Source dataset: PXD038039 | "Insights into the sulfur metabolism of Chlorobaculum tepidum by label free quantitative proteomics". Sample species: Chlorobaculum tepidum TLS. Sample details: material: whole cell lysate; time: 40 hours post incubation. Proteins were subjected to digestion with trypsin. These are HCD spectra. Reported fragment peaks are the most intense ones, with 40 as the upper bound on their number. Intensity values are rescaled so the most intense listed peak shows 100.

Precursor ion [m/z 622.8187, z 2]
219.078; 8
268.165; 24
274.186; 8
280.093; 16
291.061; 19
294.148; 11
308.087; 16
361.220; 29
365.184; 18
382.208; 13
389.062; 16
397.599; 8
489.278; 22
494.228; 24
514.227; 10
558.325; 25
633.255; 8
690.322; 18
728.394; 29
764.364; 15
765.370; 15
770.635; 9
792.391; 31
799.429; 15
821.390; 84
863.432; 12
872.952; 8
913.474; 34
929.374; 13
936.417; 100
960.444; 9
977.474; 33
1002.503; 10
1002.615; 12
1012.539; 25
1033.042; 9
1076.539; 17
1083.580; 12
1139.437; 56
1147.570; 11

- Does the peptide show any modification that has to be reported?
  Yes. Modification entry: oxidation on M11.

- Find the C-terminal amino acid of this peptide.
  Lysine [K].

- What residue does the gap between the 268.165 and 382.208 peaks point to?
  The distance between the peaks is 114.043, which fits the residue mass of asparagine (N), 114.043.

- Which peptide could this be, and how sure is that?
  PAVNAGIQEAM(ox)K 99%

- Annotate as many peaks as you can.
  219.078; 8 ?
268.165; 24 b3+
274.186; 8 ?
280.093; 16 ?
291.061; 19 ?
294.148; 11 y2+
308.087; 16 ?
361.220; 29 ?
365.184; 18 y3+
382.208; 13 b4+
389.062; 16 ?
397.599; 8 ?
489.278; 22 ?
494.228; 24 y4+
514.227; 10 ?
558.325; 25 ?
633.255; 8 ?
690.322; 18 ?
728.394; 29 y7-CH4SO+
764.364; 15 ?
765.370; 15 ?
770.635; 9 ?
792.391; 31 y7+
799.429; 15 y8-CH4SO+
821.390; 84 ?
863.432; 12 y8+
872.952; 8 ?
913.474; 34 y9-CH4SO+
929.374; 13 ?
936.417; 100 ?
960.444; 9 y9-NH3+
977.474; 33 y9+
1002.503; 10 ?
1002.615; 12 ?
1012.539; 25 y10-CH4SO+
1033.042; 9 ?
1076.539; 17 y10+
1083.580; 12 y11-CH4SO+
1139.437; 56 ?
1147.570; 11 y11+

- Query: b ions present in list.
  b3 and b4.

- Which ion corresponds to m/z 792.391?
  m/z 792.391 is labelled y7+, which refers to the last 7 residues (GIQEAMK), charge 1+.

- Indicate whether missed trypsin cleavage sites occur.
  None present.

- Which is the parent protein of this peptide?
  Elongation factor G (fusA-1, Q8KAG9), residues 547 to 558.